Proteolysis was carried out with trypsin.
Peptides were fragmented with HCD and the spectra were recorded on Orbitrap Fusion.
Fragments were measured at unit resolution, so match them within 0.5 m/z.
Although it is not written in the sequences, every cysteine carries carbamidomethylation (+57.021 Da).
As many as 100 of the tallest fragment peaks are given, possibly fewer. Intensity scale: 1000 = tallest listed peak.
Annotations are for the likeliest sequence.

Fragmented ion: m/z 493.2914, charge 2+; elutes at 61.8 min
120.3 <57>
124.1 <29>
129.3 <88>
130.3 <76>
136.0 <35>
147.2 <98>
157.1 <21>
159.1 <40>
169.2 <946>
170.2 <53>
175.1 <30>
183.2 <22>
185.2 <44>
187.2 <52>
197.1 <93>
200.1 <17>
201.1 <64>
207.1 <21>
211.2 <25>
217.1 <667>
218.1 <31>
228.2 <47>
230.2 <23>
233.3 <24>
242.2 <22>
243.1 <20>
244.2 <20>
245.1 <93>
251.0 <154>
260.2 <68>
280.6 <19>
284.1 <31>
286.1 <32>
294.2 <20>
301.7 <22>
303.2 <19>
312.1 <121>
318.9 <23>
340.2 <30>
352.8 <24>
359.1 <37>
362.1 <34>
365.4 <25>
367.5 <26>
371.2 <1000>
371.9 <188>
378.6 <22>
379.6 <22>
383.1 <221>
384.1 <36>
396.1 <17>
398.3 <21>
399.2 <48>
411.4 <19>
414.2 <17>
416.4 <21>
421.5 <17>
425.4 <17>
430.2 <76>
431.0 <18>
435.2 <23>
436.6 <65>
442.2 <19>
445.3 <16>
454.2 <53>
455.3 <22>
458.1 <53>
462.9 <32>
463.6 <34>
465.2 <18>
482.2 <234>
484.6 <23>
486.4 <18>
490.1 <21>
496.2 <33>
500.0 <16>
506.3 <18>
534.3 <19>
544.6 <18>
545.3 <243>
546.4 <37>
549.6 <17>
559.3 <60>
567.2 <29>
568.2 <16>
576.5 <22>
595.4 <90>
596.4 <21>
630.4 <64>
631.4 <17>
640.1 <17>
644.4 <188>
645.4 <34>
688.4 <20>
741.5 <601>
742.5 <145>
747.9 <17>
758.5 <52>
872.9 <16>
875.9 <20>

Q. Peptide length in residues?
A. Peptide length = 9 residues.

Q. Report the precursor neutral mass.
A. By the relation M = (m/z − 1.00728) × 2, M is 984.568 Da.

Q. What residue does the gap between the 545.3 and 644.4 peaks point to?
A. The distance between the peaks is 99.1, which fits the residue mass of valine (V), 99.1.

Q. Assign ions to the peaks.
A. y1 at 147.2, a2 at 217.1, y2-H2O at 242.2, b2 at 245.1, y2 at 260.2, y7++ at 371.2, y5 at 545.3, y5 M+1 at 546.4, y6 at 644.4, y6 M+1 at 645.4, y7 at 741.5, y7 M+1 at 742.5

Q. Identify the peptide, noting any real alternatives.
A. LMPVDAVLK
Certainty: near certain

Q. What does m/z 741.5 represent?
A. m/z 741.5 is labelled y7, which refers to the last 7 residues (PVDAVLK), charge 1+.

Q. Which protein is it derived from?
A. Biotin synthase (bioB, A9W8M8), residues 88 to 96.

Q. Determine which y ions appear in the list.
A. y1, y2, y5, y6 and y7.